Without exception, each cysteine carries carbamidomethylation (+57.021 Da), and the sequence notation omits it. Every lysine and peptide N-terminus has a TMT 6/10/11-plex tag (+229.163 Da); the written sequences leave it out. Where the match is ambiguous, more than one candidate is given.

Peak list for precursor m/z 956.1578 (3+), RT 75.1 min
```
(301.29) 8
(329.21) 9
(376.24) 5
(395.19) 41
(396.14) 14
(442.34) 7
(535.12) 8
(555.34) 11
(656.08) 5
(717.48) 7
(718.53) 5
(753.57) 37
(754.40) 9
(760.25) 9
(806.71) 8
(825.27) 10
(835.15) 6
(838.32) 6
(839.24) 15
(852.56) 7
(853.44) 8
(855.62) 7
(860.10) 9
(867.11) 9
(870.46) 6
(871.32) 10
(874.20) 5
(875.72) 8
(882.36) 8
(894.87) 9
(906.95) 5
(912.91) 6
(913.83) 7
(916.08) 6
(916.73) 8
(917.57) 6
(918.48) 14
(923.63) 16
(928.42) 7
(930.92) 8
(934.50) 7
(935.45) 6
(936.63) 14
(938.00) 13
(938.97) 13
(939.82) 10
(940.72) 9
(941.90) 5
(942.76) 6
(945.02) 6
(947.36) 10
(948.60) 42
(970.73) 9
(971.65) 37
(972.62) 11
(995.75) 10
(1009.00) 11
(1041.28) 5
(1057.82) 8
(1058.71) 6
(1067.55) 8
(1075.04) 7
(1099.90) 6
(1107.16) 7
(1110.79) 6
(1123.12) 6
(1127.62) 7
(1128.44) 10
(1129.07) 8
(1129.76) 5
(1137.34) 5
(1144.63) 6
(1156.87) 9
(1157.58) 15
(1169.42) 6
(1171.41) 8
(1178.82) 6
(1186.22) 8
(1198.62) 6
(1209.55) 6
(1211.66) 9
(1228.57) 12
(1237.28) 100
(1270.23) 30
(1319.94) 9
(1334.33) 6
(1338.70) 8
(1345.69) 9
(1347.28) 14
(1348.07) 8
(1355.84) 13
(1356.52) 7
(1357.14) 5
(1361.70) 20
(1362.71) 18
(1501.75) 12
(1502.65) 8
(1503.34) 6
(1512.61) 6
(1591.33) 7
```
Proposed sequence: VILTSIDGVPGSDYINANYIDGYR and a sodium ion in place of a proton (+21.982 Da), position not fixed by the fragments
Confidence in the match: about even, 40%
Measured neutral mass: 2865.452 Da
Labelled peaks: {"a1+": 301.29, "b1+": 329.21, "y3+": 395.19, "y3+ isotope": 396.14, "b2+": 442.34, "b3+": 555.34, "b13++": 753.57, "b14++": 835.15, "y15++": 870.46, "y17++ or b16++": 948.60, "y8+ or b7+": 971.65, "b18++": 1041.28, "y9-H2O+": 1067.55, "b9+": 1127.62, "y21++": 1156.87, "y10+": 1198.62, "y11+": 1361.70, "y11+ isotope": 1362.71}

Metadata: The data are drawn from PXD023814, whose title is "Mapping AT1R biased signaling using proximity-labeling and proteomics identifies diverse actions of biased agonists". Sample origin: Homo sapiens. The sample: material: cells (streptavidin-enriched proximity-labeled proteins); genotype: doxycycline-inducible AT1R-APEX overexpression; extract: biotin-streptavidin enrichment; method: TMT multiplexed labeling, Orbitrap. The protease used was trypsin. Fragmentation was carried out by CID. Fragment m/z values are accurate only to about 0.5.